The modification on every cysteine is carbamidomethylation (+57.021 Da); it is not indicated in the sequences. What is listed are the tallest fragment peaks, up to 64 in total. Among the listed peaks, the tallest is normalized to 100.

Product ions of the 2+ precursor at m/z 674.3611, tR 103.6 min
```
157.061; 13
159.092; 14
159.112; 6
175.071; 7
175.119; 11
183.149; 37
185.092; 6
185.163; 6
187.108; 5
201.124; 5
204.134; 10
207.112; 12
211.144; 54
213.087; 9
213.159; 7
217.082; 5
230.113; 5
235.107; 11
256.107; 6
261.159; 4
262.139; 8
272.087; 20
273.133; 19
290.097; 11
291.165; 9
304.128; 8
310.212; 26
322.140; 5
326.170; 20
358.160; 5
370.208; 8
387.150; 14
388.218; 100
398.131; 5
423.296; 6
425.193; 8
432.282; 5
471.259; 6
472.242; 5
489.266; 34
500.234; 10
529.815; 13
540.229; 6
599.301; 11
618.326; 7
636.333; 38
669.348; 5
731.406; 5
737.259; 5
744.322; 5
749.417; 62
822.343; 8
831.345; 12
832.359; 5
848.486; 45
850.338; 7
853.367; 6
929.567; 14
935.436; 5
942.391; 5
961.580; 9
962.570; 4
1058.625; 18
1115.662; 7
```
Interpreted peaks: 204.134 [y(2)], 291.165 [y(3)], 388.218 [y(4)], 489.266 [y(5)], 636.333 [y(6)], 749.417 [y(7)], 848.486 [y(8)], 1058.625 [y(10)], 529.815 [y(10) 2+], 175.071 [b(2)], 290.097 [b(3)], 387.150 [b(4)], 500.234 [b(5)], 599.301 [b(6)], 187.108 [y(2)-NH3], 370.208 [y(4)-H2O], 471.259 [y(5)-H2O], 472.242 [y(5)-NH3], 618.326 [y(6)-H2O], 731.406 [y(7)-H2O], 157.061 [b(2)-H2O], 272.087 [b(3)-H2O], 183.149 [internal PL-CO], 185.092 [internal PS], 185.163 [internal LV-CO], 211.144 [internal PL], 213.087 [internal DP], 213.159 [internal LV], 261.159 [internal LF], 310.212 [internal PLV], 326.170 [internal DPL], 423.296 [internal PLVL]
Candidate: SSDPLVLFTPSGK
Match confidence: 0.99
Modified residues: none; Elemental formula: C61H98N14O20; Share of listed intensity explained: 72%; Bond coverage: 10 of 12; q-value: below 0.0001; Species: Ruegeria pomeroyi; Measured neutral mass: 1346.708 Da; Order not fixed by the main ion series: G12-K13

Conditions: The study's record names Alteromonas macleodii and Ruegeria pomeroyi DSS-3. Sample details: strain: DSS-3; material: cells; medium: acetate. Protease for the digest: trypsin. Spectrometer: Orbitrap Fusion.